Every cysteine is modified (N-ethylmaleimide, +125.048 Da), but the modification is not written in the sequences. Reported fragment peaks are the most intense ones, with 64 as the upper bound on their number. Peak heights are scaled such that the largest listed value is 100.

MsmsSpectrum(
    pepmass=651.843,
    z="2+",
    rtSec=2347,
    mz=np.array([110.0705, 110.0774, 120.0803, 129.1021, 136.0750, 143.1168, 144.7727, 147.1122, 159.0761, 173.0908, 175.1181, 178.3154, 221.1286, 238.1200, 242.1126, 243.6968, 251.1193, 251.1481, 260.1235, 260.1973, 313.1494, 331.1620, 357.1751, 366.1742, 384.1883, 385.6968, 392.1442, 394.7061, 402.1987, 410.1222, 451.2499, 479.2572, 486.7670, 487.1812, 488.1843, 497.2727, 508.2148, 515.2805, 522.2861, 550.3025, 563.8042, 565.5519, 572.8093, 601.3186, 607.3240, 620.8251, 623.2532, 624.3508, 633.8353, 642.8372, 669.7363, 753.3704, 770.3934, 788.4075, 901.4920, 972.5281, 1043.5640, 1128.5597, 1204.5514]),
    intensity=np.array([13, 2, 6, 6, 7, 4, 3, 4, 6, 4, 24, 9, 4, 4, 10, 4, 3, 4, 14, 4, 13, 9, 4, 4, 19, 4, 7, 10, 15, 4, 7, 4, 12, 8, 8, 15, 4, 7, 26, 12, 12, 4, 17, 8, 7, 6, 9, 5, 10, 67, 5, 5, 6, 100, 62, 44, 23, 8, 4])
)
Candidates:
#1 TGTAALHTFVER | firm
Modified residues: none
Calculated mass: 1301.6728 Da
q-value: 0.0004
Residues whose order the peaks leave open: H7-T8, F9-E11
Fragment ions: y6 at 788.4075, prec-H2O(2+) at 642.8372, y7 at 901.4920, y8 at 972.5281, y9(2+) at 522.2861, y1 at 175.1181, y9 at 1043.5640, b5-H2O at 384.1883, y10(2+) at 572.8093, b5 at 402.1987, b6-H2O at 497.2727, b3 at 260.1235, b4-H2O at 313.1494, immonium H at 110.0705, y4 at 550.3025, y10-H2O(2+) at 563.8042, y8(2+) at 486.7670, b3-H2O at 242.1126, y6(2+) at 394.7061, b4 at 331.1620, y11(2+) at 601.3186, b11 at 1128.5597, y7(2+) at 451.2499, b6 at 515.2805, b2 at 159.0761, immonium F at 120.0803, y6-H2O at 770.3934, y6-H2O(2+) at 385.6968, LH internal at 251.1481, TA internal at 173.0908

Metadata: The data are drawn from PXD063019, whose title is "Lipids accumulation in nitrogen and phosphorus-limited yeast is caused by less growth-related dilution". Species in the dataset: Yarrowia lipolytica and Rhodotorula toruloides. Digest: trypsin. Frag. method: HCD.